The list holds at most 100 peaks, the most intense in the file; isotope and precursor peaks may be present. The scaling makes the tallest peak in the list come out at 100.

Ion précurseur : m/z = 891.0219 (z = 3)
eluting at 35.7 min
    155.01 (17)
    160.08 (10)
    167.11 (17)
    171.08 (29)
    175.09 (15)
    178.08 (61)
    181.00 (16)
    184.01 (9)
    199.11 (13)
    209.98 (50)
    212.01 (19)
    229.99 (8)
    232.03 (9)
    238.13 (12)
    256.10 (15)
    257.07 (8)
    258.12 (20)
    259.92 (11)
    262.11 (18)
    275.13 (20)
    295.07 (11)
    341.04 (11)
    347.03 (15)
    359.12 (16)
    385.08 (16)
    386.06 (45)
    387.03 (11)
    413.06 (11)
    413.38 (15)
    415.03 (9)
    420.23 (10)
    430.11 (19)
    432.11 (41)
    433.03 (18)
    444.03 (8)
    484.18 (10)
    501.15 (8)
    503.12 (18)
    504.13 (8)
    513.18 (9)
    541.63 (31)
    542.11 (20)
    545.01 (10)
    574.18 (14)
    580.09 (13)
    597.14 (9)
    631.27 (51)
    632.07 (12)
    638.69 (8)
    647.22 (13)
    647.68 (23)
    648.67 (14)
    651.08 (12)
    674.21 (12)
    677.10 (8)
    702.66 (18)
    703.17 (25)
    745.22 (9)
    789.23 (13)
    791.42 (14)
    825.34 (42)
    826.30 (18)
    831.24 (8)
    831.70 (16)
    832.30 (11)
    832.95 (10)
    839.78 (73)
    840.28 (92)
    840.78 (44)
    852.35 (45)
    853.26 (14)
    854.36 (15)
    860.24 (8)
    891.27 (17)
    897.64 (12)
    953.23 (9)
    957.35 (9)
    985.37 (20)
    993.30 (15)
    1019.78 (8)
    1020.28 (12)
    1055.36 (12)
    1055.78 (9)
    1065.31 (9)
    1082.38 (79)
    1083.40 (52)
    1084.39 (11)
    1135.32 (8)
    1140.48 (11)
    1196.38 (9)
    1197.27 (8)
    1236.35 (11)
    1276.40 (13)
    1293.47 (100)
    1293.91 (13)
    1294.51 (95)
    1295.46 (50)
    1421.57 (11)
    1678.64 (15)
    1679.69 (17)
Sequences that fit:
  FGPTC[+57.0215]ADEDPC[+57.0215]QPNPC[+57.0215]H[+57.0215]GAAPC[+57.0215]R [probable]
Modifications: carbamidomethylation on C5, carbamidomethylation on C11, carbamidomethylation on C16, carbamidomethylation on H17 and carbamidomethylation on C22 | Calculated mass: 2670.0468 Da | Precursor error: -1.1 ppm | Explained intensity: 35%
Labelled peaks: {"175.09": "y1", "413.38": "y7++", "432.11": "y3", "503.12": "y4", "541.63": "y9++", "574.18": "y5", "631.27": "y6", "647.22": "y11++", "791.42": "y13++", "825.34": "y7", "826.30": "y7 M+1", "840.28": "y14++", "860.24": "b8-H2O", "897.64": "y15++", "985.37": "y8", "993.30": "b9", "1055.36": "y18++", "1082.38": "y9", "1083.40": "y9 M+1", "1196.38": "y10", "1197.27": "y10 M+1", "1293.47": "y11", "1421.57": "y12", "1678.64": "y14", "1679.69": "y14 M+1"}

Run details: The digest was prepared with trypsin. Frag. method: HCD. MS2 resolution: low (0.5 m/z tolerance).